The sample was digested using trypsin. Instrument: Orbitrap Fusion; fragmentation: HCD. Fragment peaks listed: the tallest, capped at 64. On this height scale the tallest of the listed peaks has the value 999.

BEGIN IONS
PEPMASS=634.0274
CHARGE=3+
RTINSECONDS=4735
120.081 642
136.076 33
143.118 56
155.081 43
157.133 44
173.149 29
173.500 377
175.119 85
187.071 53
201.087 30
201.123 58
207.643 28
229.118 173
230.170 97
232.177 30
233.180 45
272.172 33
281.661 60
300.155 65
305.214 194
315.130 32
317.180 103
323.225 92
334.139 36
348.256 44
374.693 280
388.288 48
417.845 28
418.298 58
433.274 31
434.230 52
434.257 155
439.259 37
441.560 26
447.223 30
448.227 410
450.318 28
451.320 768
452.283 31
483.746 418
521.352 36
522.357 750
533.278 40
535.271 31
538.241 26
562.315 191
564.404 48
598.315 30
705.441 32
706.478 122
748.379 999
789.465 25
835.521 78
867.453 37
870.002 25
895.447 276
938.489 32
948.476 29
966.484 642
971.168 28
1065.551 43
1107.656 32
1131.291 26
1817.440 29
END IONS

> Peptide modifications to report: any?
Yes, it has a TMTpro tag on the N-terminus and a TMTpro tag on K12.

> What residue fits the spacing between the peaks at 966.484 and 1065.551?
The gap is 99.067, which matches valine (V), residue mass 99.068.

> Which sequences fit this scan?
(tmtpro)-EQADFAVEALAK(tmtpro) (prob. 0.99)

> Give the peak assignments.
y1+ 451.32
y2+ 522.36
y4+ 706.48
y5+ 835.52
b1+ 434.26
b2+ 562.32
b4+ 748.38
b5+ 895.45
b6+ 966.48
b7+ 1065.55
b6-H2O+ 948.48
a5+ 867.45
a6+ 938.49
internal AD 187.07
internal EA 201.09
internal VE-CO 201.12
internal VE 229.12
internal AVE 300.16
internal QAD 315.13
internal ADF 334.14
internal FAVE 447.22
immonium F 120.08
whole tag 305.21

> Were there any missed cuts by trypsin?
No missed sites.

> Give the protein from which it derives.
Myosin-10 (Myh10, Q9JLT0), residues 415 to 426 (shared; other genes: 2).